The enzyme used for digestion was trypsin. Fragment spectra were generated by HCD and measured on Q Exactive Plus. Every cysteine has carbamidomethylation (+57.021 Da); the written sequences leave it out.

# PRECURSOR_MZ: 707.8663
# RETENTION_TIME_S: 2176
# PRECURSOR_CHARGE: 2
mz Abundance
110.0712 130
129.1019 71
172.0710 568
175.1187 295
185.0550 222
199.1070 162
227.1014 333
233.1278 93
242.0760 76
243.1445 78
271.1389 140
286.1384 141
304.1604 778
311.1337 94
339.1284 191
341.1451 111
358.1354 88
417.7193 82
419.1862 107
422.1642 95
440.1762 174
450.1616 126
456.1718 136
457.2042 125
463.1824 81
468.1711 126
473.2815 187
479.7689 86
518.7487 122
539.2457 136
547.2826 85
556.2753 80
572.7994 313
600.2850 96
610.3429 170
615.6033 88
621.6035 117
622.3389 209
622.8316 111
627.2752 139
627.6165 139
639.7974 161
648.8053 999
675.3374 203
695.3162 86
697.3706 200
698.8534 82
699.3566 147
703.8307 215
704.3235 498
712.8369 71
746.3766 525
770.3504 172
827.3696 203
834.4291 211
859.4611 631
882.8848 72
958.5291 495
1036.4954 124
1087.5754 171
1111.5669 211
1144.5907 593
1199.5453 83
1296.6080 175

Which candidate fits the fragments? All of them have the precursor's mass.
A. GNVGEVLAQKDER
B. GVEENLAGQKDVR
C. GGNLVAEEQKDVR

GNVGEVLAQKDER, listed as A.

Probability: 99%
Fragment assignments:
  304.1604 y2
  859.4611 y7
  1144.5907 y10
  172.0710 b2
  746.3766 y6
  958.5291 y8
  572.7994 y10^2
  175.1187 y1
  1111.5669 b11
  622.3389 y11^2
  675.3374 y5
  440.1762 b5-17
  1087.5754 y9
  699.3566 prec-17^2
  286.1384 internal VGE
  271.1389 b3
  539.2457 b6-17
  457.2042 b5
  419.1862 y3
  311.1337 b4-17
  479.7689 y8^2
  547.2826 y4
  698.8534 prec-18^2
  556.2753 b6
  243.1445 a3